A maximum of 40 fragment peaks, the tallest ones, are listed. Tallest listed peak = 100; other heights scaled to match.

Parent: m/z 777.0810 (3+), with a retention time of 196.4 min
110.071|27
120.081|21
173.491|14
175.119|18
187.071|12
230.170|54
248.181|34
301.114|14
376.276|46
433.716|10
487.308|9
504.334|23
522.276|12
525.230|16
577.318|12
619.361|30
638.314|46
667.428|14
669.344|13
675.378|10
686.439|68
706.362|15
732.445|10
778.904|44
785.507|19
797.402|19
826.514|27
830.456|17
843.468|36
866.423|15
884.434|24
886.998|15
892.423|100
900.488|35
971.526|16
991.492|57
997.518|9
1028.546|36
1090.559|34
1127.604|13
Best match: [TMT6plex]-EYFQSLETIEQIDQK[TMT6plex], probability 0.99
Modifications: a TMT 6/10/11-plex tag on the N-terminus and a TMT 6/10/11-plex tag on K15
Calculated mass: 2328.2255 Da
Error: -1.9 ppm
Cleavages seen: 9 of 14
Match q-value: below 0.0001
Precursor neutral mass: 2328.221 Da
Order not shown by the fragments: E1-Y2, E7-Q11
Fragment matches: whole tag (230.170), y1 (376.276), y3 (619.361), b5 (884.434), y2 (504.334), imm(F) (120.081), b4 (797.402), b5-18 (866.423), b3 (669.344), b2 (522.276), y4 (732.445), y2-17 (487.308), b6 (997.518)

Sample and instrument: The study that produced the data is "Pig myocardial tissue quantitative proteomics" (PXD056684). The sample under study is from Sus scrofa domesticus. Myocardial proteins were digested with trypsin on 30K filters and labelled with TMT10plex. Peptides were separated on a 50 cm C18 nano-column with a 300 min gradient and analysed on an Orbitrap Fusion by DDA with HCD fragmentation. Enzymatic digestion was performed using trypsin. Which instrument and fragmentation? Orbitrap Fusion and HCD.